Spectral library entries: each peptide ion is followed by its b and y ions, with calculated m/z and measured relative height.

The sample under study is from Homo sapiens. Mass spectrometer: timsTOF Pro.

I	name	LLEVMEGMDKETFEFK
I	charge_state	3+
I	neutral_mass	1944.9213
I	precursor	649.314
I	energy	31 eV
294.181 -> 5181 y2 / 423.224 -> 5898 y3 / 464.742 -> 5898 y7 2+ /
522.256 -> 7554 y8 2+ / 616.287 -> 5825 y10 2+ / 671.340 -> 4675 y5 /
746.328 -> 9062 y12 2+ / 795.863 -> 10000 y13 2+ / 800.383 -> 4749 y6 /
860.384 -> 9858 y14 2+ / 916.926 -> 4390 y15 2+ / 1043.504 -> 4028 y8 /
1231.566 -> 2805 y10 / 1360.609 -> 5469 y11

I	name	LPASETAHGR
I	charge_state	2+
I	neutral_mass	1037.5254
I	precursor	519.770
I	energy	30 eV
541.284 -> 9663 y5 / 670.327 -> 8428 y6 / 757.359 -> 10000 y7 /
828.396 -> 5171 y8 / 925.449 -> 5620 y9

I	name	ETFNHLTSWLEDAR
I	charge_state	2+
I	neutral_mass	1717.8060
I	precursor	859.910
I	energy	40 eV
246.156 -> 5098 y2 / 603.310 -> 7485 y5 / 629.268 -> 3906 b5 /
742.352 -> 10000 b6 / 789.389 -> 5098 y6 / 843.400 -> 4570 b7 /
876.421 -> 3511 y7 / 930.432 -> 3774 b8 / 977.469 -> 6821 y8 /
1090.553 -> 3511 y9 / 1227.612 -> 5166 y10 / 1473.664 -> 2981 b12

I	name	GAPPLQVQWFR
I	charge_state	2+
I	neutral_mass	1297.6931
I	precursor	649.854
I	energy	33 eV
322.187 -> 7852 y2 / 564.314 -> 4380 b6 / 636.325 -> 8345 y4 /
663.382 -> 7271 b7 / 735.394 -> 5620 y5 / 791.441 -> 7354 b8 /
863.452 -> 6611 y6 / 976.536 -> 10000 y7 / 1073.589 -> 3967 y8 /
1170.642 -> 7026 y9

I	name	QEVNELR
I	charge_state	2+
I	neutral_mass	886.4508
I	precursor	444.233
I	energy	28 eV
288.203 -> 10000 y2 / 417.246 -> 6494 y3 / 471.220 -> 7266 b4 /
531.289 -> 8462 y4 / 630.357 -> 7778 y5 / 759.400 -> 8032 y6

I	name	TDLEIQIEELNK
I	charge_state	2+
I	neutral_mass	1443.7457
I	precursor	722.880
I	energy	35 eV
217.082 -> 3340 b2 / 261.156 -> 2800 y2 / 330.166 -> 6729 b3 /
374.240 -> 3430 y3 / 459.209 -> 6953 b4 / 503.282 -> 3386 y4 /
572.293 -> 8940 b5 / 632.325 -> 7290 y5 / 700.351 -> 2620 b6 /
745.409 -> 8486 y6 / 813.435 -> 1603 b7 / 873.468 -> 10000 y7 /
942.478 -> 2754 b8 / 986.552 -> 5801 y8 / 1071.521 -> 2800 b9 /
1115.594 -> 2280 y9 / 1228.678 -> 3206 y10 / 1298.647 -> 993 b11 /
1343.705 -> 1986 y11

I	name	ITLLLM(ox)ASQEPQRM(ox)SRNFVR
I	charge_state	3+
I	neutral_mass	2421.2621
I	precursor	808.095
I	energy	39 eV
215.139 -> 8538 b2 / 328.223 -> 10000 b3 / 463.237 -> 6041 y7 2+ /
782.394 -> 5415 y12 2+ / 859.496 -> 937 b8 / 925.467 -> 5415 y7 /
944.493 -> 7497 b16 2+ / 1001.514 -> 5310 b17 2+ / 1048.030 -> 8439 y17 2+ /
1104.572 -> 7813 y18 2+ / 1124.583 -> 6251 b19 2+